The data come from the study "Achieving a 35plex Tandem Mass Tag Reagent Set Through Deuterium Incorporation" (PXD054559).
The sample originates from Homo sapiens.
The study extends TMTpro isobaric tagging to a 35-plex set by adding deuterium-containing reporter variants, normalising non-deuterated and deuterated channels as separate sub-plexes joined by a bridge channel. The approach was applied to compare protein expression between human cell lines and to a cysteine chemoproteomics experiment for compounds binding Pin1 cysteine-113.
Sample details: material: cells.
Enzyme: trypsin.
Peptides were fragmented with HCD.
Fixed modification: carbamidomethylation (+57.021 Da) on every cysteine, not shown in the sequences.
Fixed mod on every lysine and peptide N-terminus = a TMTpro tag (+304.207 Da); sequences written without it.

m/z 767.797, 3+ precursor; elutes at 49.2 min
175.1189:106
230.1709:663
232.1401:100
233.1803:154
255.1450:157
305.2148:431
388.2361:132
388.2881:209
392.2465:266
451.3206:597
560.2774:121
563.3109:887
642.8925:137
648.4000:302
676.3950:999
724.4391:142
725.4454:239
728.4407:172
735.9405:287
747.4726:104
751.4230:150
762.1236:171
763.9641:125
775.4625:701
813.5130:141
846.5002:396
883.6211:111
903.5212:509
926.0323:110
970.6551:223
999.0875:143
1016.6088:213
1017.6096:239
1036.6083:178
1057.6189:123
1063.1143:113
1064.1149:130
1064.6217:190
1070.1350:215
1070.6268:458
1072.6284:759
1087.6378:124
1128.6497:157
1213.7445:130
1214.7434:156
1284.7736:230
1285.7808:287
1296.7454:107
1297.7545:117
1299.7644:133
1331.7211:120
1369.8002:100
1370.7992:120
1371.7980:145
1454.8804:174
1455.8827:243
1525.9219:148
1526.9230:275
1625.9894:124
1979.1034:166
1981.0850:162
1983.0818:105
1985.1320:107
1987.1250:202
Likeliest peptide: SGNIVAGIANESKK with an M+1 precursor
Certainty: fairly high, 90%
PTMs: only the fixed ones
Chemical formula: C82[13C]21H177N21[15N]6O30
Precursor neutral mass: 2300.369 Da (M+1 peak)
Residues the ladder does not order: G2-N3, N10-E11
Ions assigned:
- 451.3206: y1
- 883.6211: y2
- 970.6551: y3
- 1213.7445: y5
- 1284.7736: y6
- 642.8925: y6^2+
- 1454.8804: y8
- 1525.9219: y9
- 392.2465: b1
- 563.3109: b3
- 676.3950: b4
- 775.4625: b5
- 846.5002: b6
- 903.5212: b7
- 1016.6088: b8
- 1087.6378: b9
- 648.4000: a4
- 747.4726: a5
- 305.2148: cleaved tag
- 1017.6096: b8 isotope
- 1214.7434: y5 isotope
- 1285.7808: y6 isotope
- 1455.8827: y8 isotope
- 1526.9230: y9 isotope